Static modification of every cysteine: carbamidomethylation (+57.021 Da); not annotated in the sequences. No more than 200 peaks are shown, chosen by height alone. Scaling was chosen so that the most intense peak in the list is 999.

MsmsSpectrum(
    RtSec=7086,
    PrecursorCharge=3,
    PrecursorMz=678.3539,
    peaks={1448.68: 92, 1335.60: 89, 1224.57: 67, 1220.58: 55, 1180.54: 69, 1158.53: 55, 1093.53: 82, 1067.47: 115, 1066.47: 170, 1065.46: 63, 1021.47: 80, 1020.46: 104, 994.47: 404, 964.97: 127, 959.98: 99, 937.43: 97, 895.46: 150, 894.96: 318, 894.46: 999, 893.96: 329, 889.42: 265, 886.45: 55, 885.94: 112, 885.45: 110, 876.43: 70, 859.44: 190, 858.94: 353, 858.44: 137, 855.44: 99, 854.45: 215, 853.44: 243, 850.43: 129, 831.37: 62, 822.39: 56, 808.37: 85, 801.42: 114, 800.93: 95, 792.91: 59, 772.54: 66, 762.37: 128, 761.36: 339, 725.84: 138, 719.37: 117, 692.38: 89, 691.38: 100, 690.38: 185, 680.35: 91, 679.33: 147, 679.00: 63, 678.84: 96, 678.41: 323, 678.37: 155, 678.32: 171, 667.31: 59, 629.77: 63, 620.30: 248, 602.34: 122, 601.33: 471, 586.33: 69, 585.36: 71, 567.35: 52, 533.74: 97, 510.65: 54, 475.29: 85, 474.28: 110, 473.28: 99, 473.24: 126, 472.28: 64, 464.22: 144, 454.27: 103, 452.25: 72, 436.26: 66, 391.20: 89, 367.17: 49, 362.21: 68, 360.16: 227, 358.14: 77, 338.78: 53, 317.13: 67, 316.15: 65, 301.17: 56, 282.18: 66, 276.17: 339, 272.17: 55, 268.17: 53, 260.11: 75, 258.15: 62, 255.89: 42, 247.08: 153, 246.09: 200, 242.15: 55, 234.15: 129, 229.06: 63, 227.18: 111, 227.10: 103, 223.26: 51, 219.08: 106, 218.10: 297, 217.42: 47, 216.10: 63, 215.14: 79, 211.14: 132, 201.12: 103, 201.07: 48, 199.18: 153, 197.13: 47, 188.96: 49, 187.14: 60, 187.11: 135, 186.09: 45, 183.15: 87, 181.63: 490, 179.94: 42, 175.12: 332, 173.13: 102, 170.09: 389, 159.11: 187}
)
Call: SVATLILDSLMQCPIDTR (confidence 0.99)
Modified residues: only the fixed ones; Monoisotopic mass: 2032.0333 Da; Precursor mass error: +3.2 ppm; Matched intensity: 21%; Bond coverage: 13 of 17; Order not shown by the fragments: S1-V2, T4-L5, S9-L10, P14-I15
Marked peaks: 159.11 a2 | 175.12 y1 | 187.11 b2 | 258.15 b3 | 276.17 y2 | 301.17 y5^2+ | 316.15 internal LDS | 391.20 y3 | 454.27 b5-18 | 472.28 b5 | 567.35 b6-18 | 585.36 b6 | 601.33 y5 | 602.34 y5 isotope | 761.36 y6 | 762.37 y6 isotope | 889.42 y7 | 1020.46 y8 | 1021.47 y8 isotope | 1220.58 y10 | 1335.60 y11 | 1448.68 y12

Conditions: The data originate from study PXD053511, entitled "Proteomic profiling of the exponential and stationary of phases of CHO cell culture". Source species: Cricetulus griseus. Conditions of this sample: strain: CHO-K1GS (non-antibody producing); material: cell pellet; medium: CD FortiCHO with 4 mM L-glutamine; treatment: cycloheximide before harvest; dose: 100 µg/ml for 5 min; time: 96 h (exponential phase). Peptides were generated by digestion with trypsin. How were the spectra acquired? On Orbitrap Eclipse, using HCD.